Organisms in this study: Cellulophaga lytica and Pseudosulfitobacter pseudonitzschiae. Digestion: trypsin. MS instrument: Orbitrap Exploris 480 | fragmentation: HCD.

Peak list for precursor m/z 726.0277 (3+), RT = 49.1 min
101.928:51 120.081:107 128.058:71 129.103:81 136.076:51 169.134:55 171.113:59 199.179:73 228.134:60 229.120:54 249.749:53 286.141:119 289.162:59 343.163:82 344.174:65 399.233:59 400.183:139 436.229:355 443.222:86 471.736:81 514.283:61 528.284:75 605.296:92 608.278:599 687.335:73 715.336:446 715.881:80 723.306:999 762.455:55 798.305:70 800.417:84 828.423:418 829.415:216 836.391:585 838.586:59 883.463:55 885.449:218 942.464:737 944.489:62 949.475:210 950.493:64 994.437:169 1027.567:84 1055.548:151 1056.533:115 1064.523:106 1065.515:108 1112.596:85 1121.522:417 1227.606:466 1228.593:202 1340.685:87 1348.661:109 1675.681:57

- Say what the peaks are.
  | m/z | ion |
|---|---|
| 120.081 | immonium F |
| 128.058 | b2-NH3²⁺ |
| 171.113 | int(LG) |
| 228.134 | int(LGG) |
| 229.120 | int(DL) |
| 286.141 | int(LGD) |
| 343.163 | int(GLGD) |
| 436.229 | y3 |
| 443.222 | b9²⁺ |
| 471.736 | b10²⁺ |
| 528.284 | b11²⁺ |
| 605.296 | b13-H2O²⁺ |
| 608.278 | y5 |
| 715.336 | b7 |
| 723.306 | y6 |
| 828.423 | b8 |
| 836.391 | y7 |
| 885.449 | b9 |
| 942.464 | b10 |
| 949.475 | y8 |
| 1055.548 | b11 |
| 1121.522 | y10 |
| 1227.606 | b13 |
| 1340.685 | b14 |
| 1348.661 | y13 |

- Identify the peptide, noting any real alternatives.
  DRGEGSLLGGLGDLLDGDNRF
Assignment confidence: 0.99